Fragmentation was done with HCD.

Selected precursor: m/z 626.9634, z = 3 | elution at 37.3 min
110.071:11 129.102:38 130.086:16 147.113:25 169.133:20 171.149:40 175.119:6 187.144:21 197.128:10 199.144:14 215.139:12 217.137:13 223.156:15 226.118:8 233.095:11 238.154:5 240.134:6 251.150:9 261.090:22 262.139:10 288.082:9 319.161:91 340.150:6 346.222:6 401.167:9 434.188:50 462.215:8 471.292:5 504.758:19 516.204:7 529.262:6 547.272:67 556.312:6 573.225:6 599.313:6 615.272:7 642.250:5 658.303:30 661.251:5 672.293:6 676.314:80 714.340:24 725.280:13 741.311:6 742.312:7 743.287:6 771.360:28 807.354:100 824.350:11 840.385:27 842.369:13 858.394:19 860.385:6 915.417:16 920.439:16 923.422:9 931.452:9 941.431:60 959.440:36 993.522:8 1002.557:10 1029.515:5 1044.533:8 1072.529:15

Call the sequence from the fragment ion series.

The precursor has m/z 626.9634 and charge 3+, which gives a neutral mass of 1877.868 Da.

y series, read from the C-terminus, starting from water plus a proton (19.018):
y1 147.113: +128.095 = K
y2 262.139: +115.026 = D
y3 319.161: +57.022 = G
y4 434.188: +115.027 = D
y5 547.272: +113.084 = L/I
y6 676.314: +129.042 = E
y7 807.354: +131.040 = M
y8 920.439: +113.085 = L/I
Last y ion to MH+: 958.44 = an unresolved gap

Reading from the N-terminal end, the b series starts at a proton (1.007):
b2 199.144: +198.137 = tentatively V + V
b 599.313: +400.169 = an unresolved gap
b 714.340: +115.027 = D
b 771.360: +57.020 = G
b 858.394: +87.034 = S
b 959.440: +101.046 = T
b 1072.529: +113.089 = L/I

Partial sequence: [198.137][400.169]DGSTLMELDGDK. L stands for leucine or isoleucine, which have the same mass.

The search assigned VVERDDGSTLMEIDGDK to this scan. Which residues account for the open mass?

198.137 Da is VV, whose residues add up to 198.137.
400.169 Da is ERD, whose residues add up to 400.171.
Whole peptide: calculated 1877.868 Da, measured 1877.868.

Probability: 99%
Ion assignments: 147.113 is y1; 262.139 is y2; 319.161 is y3; 434.188 is y4; 547.272 is y5; 676.314 is y6; 807.354 is y7; 920.439 is y8; 199.144 is b2; 599.313 is b5; 714.340 is b6; 771.360 is b7; 858.394 is b8; 959.440 is b9; 1072.529 is b10; 129.102 is y1-H2O; 130.086 is y1-NH3; 529.262 is y5-H2O; 658.303 is y6-H2O; 840.385 is b8-H2O; 941.431 is b9-H2O; 171.149 is a2; 931.452 is a9; 1044.533 is a10; 187.144 is internal TL-CO; 197.128 is internal TL-H2O; 215.139 is internal TL; 233.095 is internal ME-CO; 261.090 is internal ME; 288.082 is internal DDG; 401.167 is internal IDGD; 516.204 is internal ERDD